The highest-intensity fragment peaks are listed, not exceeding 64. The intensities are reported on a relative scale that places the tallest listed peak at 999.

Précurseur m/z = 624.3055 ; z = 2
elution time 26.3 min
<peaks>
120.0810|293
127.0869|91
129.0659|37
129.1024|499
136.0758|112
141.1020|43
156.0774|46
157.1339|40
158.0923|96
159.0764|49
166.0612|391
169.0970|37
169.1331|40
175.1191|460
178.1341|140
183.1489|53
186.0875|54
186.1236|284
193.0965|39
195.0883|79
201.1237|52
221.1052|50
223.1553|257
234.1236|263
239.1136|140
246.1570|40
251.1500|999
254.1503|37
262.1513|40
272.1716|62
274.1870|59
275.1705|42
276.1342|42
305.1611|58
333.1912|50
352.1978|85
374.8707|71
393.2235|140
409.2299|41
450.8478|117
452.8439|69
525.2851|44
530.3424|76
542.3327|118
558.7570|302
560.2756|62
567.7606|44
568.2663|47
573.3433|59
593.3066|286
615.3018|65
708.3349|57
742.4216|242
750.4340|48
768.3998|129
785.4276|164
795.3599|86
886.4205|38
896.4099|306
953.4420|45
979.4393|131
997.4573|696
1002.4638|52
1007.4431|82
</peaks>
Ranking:
1. LHTTSDAEAFR, high
Modifications: none
Chemical formula: C53H82N16O19
Matched intensity: 52%
From protein: MMS19 nucleotide excision repair protein (PTSG_05025, F2U9A6)
Position in protein: 552-562
Observed mass: 1246.596 Da
Order not fixed by the main ion series: A7-E8, A9-F10
Peak assignments: 120.08 = immonium F, 158.09 = y1-NH3, 175.12 = y1, 221.11 = internal-HT-H2O, 223.16 = a2, 239.11 = internal-HT, 251.15 = b2, 305.16 = y2-NH3, 352.20 = b3, 393.22 = y3, 558.76 = y10-H2O++, 567.76 = y10++, 568.27 = y10++ iso1, 593.31 = y5, 615.30 = precursor-H2O++, 708.33 = y6, 795.36 = y7, 896.41 = y8, 979.44 = y9-H2O, 997.46 = y9

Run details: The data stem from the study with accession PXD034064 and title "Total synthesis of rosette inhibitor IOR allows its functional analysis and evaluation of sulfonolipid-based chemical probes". Proteins were digested with trypsin.